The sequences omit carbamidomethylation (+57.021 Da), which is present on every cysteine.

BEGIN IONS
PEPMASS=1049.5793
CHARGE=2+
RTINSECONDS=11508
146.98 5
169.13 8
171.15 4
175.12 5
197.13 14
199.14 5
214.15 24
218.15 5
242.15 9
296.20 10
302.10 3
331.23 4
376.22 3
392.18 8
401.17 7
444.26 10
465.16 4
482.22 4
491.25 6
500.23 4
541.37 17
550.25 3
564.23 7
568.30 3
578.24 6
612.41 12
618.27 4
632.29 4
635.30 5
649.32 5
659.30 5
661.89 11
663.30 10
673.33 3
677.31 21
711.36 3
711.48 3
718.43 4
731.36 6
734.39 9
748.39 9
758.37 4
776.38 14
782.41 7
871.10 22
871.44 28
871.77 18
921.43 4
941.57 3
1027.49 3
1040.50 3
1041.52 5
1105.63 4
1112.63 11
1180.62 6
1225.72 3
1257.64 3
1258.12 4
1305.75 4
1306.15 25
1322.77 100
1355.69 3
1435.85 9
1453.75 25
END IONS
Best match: VVGEDYLPLGNTEVAPIIAK (0.99)
PTMs: none | Chemical formula: C96H156N22O30 | Monoisotopic mass: 2097.1358 Da | Precursor mass error: +3.9 ppm | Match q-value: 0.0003 | Peptide ends: one end was not made by the enzyme | Order taken from the database: G3-D5, G10-N11, T12-E13, P16-I17, A19-K20
Ions assigned: a2 (171.15) | b2 (199.14) | y2 (218.15) | internal GED (302.10) | y3 (331.23) | internal DYL (392.18) | internal VGED (401.17) | internal GEDY (465.16) | b5-H2O (482.22) | b5 (500.23) | y5 (541.37) | y6 (612.41) | a6 (635.30) | y13^2+ (661.89) | b6 (663.30) | y7 (711.48) | y14^2+ (718.43) | a7 (748.39) | b7-H2O (758.37) | b7 (776.38) | y9 (941.57) | y11 (1112.63) | y12 (1225.72) | y13-NH3 (1305.75) | y13 (1322.77) | y14 (1435.85)

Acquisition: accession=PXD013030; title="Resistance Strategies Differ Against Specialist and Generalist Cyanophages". Recorded for this sample: organism: Synechococcus; treatment: cyanophage infection. The enzyme used for digestion was trypsin. Fragment spectra were generated by HCD and measured on Q Exactive.